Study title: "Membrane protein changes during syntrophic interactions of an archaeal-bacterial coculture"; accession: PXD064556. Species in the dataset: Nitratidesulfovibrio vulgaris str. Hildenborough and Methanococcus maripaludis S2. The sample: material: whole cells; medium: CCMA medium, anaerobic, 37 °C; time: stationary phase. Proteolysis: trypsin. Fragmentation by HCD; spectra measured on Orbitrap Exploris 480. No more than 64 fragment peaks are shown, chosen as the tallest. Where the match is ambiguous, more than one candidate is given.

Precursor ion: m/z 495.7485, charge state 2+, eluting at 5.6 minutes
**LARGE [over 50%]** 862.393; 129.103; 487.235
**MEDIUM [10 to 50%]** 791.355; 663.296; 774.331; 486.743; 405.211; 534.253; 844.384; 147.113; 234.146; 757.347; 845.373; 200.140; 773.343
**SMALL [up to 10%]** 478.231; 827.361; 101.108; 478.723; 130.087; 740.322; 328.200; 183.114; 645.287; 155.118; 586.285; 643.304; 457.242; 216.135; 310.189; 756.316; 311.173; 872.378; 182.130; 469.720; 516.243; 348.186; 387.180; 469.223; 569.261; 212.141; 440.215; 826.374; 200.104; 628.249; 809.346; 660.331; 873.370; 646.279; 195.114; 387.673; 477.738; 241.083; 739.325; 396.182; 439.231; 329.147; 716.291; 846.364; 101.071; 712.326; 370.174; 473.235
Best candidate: KAQEEGNSK, 99%
Chemical formula: C39H67N13O17; Monoisotopic mass: 989.4778 Da; Mass error: +4.7 ppm; Share of listed intensity explained: 89%; Protein match: Nigerythrin (ngr, P30820); Species: Nitratidesulfovibrio vulgaris; Observed mass: 989.482 Da; Residues the ladder does not order: none
Annotated peaks: Imm-Q at 101.07, a1 at 101.11, y1-H2O at 129.10, y1-NH3 at 130.09, y1 at 147.11, b2-H2O at 182.13, b2-NH3 at 183.11, AQ internal at 200.10, b2 at 200.14, y2-H2O at 216.14, y2 at 234.15, b3-H2O at 310.19, b3-NH3 at 311.17, b3 at 328.20, AQE internal at 329.15, y3 at 348.19, b7-H2O 2+ at 370.17, y7-H2O 2+ at 387.18, y7 2+ at 396.18, y4 at 405.21, b4-H2O at 439.23, b4-NH3 at 440.22, b4 at 457.24, p-H2O 2+ at 486.74, p-NH3 2+ at 487.24, y5-H2O at 516.24, y5 at 534.25, b5-NH3 at 569.26, b5 at 586.29, b6 at 643.30, y6-H2O at 645.29, y6 at 663.30, b7-NH3 at 740.32, b7 at 757.35, y7-H2O at 773.34, y7-NH3 at 774.33, y7 at 791.36, b8-H2O at 826.37, b8-NH3 at 827.36, b8 at 844.38, y8-NH3 at 845.37, y8 at 862.39